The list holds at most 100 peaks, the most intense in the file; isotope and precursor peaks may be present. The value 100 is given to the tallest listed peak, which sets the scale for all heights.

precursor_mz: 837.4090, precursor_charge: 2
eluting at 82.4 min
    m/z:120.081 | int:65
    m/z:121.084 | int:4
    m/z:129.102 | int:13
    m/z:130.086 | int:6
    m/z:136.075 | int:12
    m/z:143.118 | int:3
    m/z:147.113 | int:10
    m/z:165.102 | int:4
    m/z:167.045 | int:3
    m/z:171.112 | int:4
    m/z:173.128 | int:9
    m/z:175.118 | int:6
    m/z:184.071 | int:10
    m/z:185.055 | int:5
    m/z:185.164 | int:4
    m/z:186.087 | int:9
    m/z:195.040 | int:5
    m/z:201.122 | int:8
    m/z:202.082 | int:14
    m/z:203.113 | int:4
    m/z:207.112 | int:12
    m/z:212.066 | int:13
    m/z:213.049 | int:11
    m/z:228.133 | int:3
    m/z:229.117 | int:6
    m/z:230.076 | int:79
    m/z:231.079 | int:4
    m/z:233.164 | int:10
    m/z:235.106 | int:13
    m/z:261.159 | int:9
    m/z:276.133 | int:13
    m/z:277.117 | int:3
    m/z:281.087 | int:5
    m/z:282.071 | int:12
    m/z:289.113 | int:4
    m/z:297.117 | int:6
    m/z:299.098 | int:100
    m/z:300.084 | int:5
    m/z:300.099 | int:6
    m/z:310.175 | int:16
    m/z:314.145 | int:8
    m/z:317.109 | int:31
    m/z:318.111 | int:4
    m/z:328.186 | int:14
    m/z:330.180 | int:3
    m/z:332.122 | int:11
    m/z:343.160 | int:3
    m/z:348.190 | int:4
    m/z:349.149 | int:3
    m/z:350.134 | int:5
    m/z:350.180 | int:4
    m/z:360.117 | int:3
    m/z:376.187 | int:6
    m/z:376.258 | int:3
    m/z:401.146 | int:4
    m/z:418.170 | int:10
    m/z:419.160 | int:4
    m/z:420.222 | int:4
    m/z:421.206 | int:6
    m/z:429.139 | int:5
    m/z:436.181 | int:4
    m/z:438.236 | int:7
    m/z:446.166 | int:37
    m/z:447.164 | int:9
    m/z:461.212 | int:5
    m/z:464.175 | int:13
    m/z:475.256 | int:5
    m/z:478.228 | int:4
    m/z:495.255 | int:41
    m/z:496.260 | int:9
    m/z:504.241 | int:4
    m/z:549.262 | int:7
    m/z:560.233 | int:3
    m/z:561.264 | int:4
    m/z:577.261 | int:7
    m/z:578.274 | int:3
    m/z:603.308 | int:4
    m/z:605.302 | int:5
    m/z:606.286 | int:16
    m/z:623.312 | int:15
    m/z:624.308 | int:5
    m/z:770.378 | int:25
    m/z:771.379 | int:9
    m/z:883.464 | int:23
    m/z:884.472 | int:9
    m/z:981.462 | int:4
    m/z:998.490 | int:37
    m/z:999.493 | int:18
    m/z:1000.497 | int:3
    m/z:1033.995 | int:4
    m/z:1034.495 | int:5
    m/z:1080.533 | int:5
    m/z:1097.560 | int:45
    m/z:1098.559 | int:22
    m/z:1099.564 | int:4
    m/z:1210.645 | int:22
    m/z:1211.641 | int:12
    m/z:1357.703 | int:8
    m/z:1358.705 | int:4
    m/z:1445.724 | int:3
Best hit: NDSFIVDLFQGQYK [almost certain, 99%]
Bond coverage: 12 of 13; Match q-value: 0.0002; Taxon: Mus musculus
Interpreted peaks: 120.08 F immonium, 121.08 F immonium M+1, 129.10 y1-H2O, 130.09 y1-NH3, 136.08 Y immonium, 147.11 y1, 186.09 QG internal, 201.12 DL-CO internal, 202.08 a2, 207.11 SF-CO internal, 212.07 b2-H2O, 213.05 b2-NH3, 229.12 DL internal, 230.08 b2, 231.08 b2 M+1, 233.16 FI-CO internal, 235.11 SF internal, 261.16 FI internal, 276.13 FQ internal, 289.11 a3, 299.10 b3-H2O, 300.08 b3-NH3, 300.10 b3-H2O M+1, 310.18 y2, 314.15 QGQ internal, 317.11 b3, 318.11 b3 M+1, 328.19 IVD internal, 330.18 SFI-H2O internal, 332.12 DSF-H2O internal, 348.19 SFI internal, 349.15 GQY internal, 350.13 DSF internal, 376.19 DLF internal, 420.22 y3-H2O, 421.21 y3-NH3, 436.18 a4, 438.24 y3, 446.17 b4-H2O, 461.21 FQGQ internal, 464.18 b4, 475.26 FIVD internal, 478.23 y4-NH3, 495.26 y4, 496.26 y4 M+1, 504.24 DLFQ internal, 549.26 a5, 560.23 b5-NH3, 577.26 b5, 606.29 y5-NH3, 623.31 y5, 770.38 y6, 771.38 y6 M+1, 883.46 y7, 884.47 y7 M+1, 981.46 y8-NH3, 998.49 y8, 999.49 y8 M+1, 1000.50 y8 M+2, 1080.53 y9-NH3, 1097.56 y9, 1098.56 y9 M+1, 1099.56 y9 M+2, 1210.65 y10, 1211.64 y10 M+1, 1357.70 y11, 1358.71 y11 M+1

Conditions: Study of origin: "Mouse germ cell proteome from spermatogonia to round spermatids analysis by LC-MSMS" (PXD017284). The sample comes from Mus musculus. Lysis in urea/thiourea/SDS buffer, DTT reduction, IAM alkylation, trypsin digestion; high-pH reversed-phase fractionation into five fractions; Ultimate 3000 nanoLC with Q Exactive HF data-dependent MS/MS. Sample details: material: male germ cells; fraction: fraction 4. Digested with trypsin. Spectra were acquired by HCD fragmentation; the instrument was Q Exactive HF.